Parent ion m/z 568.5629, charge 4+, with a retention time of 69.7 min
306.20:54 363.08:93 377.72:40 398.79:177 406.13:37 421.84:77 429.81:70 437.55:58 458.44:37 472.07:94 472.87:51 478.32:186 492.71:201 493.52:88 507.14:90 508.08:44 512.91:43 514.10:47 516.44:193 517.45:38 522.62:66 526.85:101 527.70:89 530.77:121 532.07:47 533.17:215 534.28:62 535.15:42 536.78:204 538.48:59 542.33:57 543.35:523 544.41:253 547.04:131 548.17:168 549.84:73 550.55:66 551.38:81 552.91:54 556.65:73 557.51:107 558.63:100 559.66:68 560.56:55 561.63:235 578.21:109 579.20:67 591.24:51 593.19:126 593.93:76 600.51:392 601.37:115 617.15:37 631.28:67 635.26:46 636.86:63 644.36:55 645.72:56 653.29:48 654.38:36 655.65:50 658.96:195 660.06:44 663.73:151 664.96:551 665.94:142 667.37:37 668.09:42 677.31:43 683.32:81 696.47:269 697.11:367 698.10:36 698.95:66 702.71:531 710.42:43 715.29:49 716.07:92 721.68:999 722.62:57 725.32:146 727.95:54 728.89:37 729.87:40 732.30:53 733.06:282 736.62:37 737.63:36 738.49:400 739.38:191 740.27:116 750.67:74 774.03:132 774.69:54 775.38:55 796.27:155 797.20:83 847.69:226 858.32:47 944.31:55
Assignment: [Carbamidomethyl]-VHNVAFAFELMLDGGLKKPK
Probability: 0.50
Close rivals: VH[Carbamidomethyl]NVAFAFELMLDGGLKKPK (0.15); other (0.35)
The doubt is over which residue is modified.
Neutral mass: 2270.222 Da
What each peak is, assuming the first:
* 363.08 = y10^3 or b6^2
* 398.79 = b7^2
* 478.32 = y9^2
* 507.14 = b4
* 536.78 = b9^2
* 578.21 = b5
* 593.19 = b10^2
* 600.51 = y11^2
* 658.96 = b11^2
* 664.96 = y12^2
* 725.32 = b6
* 738.49 = y13^2
* 774.03 = y14^2
* 796.27 = b7
* 797.20 = b7 M+1
* 847.69 = y15^2

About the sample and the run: Digestion: trypsin. The technique used to fragment the peptides was CID. The fragment scans are low resolution (about ±0.5 m/z).